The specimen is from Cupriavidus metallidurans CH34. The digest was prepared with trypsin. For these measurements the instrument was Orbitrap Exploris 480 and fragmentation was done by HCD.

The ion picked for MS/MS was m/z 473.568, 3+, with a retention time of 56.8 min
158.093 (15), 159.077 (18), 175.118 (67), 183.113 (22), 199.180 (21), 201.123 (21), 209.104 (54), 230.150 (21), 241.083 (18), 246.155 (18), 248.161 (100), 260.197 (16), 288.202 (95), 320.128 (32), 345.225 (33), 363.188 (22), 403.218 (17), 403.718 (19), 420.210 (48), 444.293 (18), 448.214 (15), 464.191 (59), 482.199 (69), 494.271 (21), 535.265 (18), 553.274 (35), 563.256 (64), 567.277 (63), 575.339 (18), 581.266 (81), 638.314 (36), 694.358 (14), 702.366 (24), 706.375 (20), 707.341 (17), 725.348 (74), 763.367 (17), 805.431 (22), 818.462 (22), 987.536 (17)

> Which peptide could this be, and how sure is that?
HAEGSVLSAFGDTK 0.99

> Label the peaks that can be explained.
159.077: internal-SA
183.113: internal-LS-H2O
201.123: internal-LS
209.104: b2
230.150: y2-H2O
248.161: y2
363.188: y3
420.210: y4
464.191: b5-H2O
482.199: b5
553.274: a6
563.256: b6-H2O
567.277: y5
581.266: b6
638.314: y6
694.358: b7
707.341: y7-H2O
725.348: y7

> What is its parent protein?
Ribonuclease PH (rph, Q1LQ38), residues 23 to 36.

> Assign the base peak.
The m/z 248.161 peak is y2, meaning the last 2 residues (TK), charge 1+.